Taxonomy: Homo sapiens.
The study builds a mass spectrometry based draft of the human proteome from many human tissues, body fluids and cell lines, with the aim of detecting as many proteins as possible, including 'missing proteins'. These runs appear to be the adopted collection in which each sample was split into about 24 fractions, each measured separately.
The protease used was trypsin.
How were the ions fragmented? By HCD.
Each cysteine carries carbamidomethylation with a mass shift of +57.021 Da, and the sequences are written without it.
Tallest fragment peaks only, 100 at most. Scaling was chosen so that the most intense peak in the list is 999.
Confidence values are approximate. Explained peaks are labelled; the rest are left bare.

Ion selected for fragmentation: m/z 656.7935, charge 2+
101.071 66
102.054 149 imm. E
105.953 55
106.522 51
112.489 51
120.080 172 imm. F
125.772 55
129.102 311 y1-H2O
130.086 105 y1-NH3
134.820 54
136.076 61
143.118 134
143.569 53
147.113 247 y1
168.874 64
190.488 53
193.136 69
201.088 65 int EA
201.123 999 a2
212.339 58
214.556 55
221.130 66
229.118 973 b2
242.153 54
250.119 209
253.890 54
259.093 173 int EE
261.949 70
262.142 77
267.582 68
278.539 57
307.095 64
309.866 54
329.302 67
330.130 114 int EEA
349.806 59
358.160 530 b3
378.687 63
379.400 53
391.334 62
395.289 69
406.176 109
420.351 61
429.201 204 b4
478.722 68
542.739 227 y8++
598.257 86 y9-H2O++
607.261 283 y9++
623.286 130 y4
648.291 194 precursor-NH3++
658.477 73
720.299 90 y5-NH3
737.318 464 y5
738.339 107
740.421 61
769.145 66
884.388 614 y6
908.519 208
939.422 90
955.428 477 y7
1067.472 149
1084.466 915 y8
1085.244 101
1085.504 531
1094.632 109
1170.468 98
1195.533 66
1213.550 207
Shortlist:
1. VEEAFNCRCK (99%)
Modified residues: only the fixed ones
Calculated monoisotopic mass: 1311.5700 Da
Error: +1.9 ppm
Organism: Homo sapiens
Measured neutral mass: 1311.572 Da
Order not fixed by the main ion series: C7-C9